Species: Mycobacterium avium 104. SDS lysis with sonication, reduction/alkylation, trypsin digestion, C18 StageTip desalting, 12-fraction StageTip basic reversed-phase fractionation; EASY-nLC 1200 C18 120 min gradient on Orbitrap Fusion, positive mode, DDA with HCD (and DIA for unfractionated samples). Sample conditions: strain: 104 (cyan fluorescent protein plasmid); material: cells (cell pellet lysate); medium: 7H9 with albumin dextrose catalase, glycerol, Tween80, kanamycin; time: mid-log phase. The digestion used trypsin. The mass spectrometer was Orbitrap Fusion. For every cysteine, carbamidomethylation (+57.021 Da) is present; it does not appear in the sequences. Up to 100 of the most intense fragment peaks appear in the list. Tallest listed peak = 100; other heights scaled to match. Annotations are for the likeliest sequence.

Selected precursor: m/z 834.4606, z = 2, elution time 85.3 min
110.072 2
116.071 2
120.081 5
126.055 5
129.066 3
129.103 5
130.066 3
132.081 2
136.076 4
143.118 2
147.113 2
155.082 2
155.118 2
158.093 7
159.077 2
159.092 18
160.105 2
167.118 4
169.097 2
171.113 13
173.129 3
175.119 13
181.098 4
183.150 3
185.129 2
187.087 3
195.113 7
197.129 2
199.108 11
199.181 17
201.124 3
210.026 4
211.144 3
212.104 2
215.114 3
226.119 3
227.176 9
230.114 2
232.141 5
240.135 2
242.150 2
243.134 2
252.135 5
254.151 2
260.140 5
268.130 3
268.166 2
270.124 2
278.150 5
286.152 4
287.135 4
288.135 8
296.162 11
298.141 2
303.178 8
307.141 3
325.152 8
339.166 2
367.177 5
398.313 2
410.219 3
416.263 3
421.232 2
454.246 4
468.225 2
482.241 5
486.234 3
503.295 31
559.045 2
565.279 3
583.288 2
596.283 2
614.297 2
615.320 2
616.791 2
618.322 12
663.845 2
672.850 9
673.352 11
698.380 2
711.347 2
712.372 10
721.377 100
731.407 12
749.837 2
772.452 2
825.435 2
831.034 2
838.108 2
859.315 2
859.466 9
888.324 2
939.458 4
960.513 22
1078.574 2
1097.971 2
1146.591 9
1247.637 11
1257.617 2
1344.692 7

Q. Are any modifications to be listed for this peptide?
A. None to report.

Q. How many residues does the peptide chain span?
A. It contains 15 residues.

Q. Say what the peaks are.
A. 175.119 y1 +R, 232.141 y2 +G, 303.178 y3 +A, 416.263 y4 +L, 503.295 y5 +S, 618.322 y6 +D, 731.407 y7 +L, 859.466 y8 +Q, 960.513 y9 +T, 1146.591 y10 +W, 1247.637 y11 +T, 1344.692 y12 +P, 672.850 y12 2+, 721.377 y13 2+ +P, 227.176 b2 +LL, 158.093 y1-NH3, 215.114 y2-NH3, 286.152 y3-NH3, 421.232 y8-H2O 2+, 615.320 y11-H2O 2+, 663.845 y12-H2O 2+, 712.372 y13-H2O 2+, 199.181 a2, 129.066 int. AG, 167.118 int. PP-CO, 171.113 int. PT-CO, 173.129 int. SL-CO, 181.098 int. PT-H2O, 183.150 int. LP-CO, 185.129 int. LA, 195.113 int. PP, 199.108 int. PT, 201.124 int. SL, 211.144 int. LP, 212.104 int. TQ-H2O, 230.114 int. TQ, 242.150 int. QL, 260.140 int. TW-CO, 270.124 int. TW-H2O, 278.150 int. PPT-H2O, 288.135 int. TW, 296.162 int. PPT, 482.241 int. PPTW, 486.234 int. PTWT, 583.288 int. PPTWT, 614.297 int. PTWTQ, 711.347 int. PPTWTQ, 159.092 immonium W, 673.352 y12 2+ isotope

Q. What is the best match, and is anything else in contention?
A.
1. LLPPTWTQLDSLAGR [confident]

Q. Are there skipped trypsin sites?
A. None.

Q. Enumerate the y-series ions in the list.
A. y1, y2, y3, y4, y5, y6, y7, y8, y9, y10, y11, y12 and y13.

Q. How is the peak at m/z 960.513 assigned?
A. Identity of m/z 960.513: y9 - the last 9 residues (TQLDSLAGR), charge 1+.